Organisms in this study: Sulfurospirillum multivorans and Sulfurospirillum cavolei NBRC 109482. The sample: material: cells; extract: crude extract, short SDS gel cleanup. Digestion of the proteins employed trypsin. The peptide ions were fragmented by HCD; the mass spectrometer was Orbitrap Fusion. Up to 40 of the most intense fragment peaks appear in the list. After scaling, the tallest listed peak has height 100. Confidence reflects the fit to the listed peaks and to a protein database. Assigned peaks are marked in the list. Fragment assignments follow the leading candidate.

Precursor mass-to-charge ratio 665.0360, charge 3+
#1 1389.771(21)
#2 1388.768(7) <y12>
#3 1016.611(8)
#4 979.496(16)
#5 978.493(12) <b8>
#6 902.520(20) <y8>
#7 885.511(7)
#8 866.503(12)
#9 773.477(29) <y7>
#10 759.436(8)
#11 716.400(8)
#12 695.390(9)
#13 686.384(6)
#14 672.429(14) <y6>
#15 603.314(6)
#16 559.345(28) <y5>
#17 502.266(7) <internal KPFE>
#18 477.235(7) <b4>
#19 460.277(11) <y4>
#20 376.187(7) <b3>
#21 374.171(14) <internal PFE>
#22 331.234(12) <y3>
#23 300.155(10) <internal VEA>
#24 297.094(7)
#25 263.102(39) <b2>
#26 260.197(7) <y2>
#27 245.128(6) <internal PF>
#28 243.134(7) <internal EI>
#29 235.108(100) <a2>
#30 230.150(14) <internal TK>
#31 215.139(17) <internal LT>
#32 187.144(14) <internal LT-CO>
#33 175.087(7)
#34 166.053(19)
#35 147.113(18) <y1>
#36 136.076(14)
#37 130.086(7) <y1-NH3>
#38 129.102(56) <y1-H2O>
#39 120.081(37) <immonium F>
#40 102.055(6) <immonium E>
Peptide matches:
- DFLTKPFEIETLVEAIK (99%)
Mods: none; Formula: C94H149N19O28; Mass error: +2.1 ppm; Cleavages seen: 13 of 16; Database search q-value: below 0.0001; Neutral mass: 1992.086 Da; Stretches of unproven order: D1-F2, P6-E8